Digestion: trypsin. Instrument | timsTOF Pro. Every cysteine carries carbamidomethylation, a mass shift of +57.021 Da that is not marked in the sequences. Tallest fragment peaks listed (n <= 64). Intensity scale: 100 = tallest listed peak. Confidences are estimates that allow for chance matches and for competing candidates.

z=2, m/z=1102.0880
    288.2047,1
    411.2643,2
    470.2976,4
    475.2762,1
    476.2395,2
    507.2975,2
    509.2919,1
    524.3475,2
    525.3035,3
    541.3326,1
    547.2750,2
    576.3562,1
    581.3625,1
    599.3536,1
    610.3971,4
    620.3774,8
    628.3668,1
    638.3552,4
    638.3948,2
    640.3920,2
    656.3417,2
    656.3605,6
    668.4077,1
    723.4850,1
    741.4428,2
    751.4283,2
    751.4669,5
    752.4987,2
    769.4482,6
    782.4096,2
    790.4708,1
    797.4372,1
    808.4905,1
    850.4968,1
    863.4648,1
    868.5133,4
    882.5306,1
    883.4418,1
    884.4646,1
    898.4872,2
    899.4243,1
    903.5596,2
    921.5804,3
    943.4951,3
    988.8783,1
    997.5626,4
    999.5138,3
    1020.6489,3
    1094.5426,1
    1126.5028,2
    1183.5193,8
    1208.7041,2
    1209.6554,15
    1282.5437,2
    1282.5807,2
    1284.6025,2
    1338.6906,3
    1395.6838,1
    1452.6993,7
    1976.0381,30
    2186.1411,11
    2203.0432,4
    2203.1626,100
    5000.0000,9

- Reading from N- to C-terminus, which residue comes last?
  That is arginine (R).

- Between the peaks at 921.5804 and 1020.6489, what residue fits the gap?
  It works out to 99.0685, which fits valine (V) (residue mass 99.0684).

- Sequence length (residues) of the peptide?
  A total of 20 residues.

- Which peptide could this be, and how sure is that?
  NLPLSLIGLVGNDDNGHWLR (0.99)

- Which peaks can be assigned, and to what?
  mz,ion
2203.1626,precursor
1976.0381,y18
1183.5193,y10
620.3774,b6-H2O
1452.6993,y13
751.4669,b7
610.3971,a6
921.5804,b9
525.3035,b5
1020.6489,b10
638.3948,b6
524.3475,PLSLI internal
1126.5028,y9
1282.5807,y11
507.2975,b5-H2O
782.4096,y6
903.5596,b9-H2O
790.4708,b8-H2O
581.3625,PLSLIG internal
1395.6838,y12
808.4905,b8
883.4418,y16++
288.2047,y2

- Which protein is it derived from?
  Carbohydrate kinase PfkB domain-containing protein (EDS130_LOCUS4004, A0A813RMS7, Adineta ricciae), residues 61 to 80; it is shared, with other genes numbering 1.

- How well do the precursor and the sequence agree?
  That is an error of +3.1 ppm, since the calculated m/z is 1102.0846.

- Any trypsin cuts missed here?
  The peptide contains none.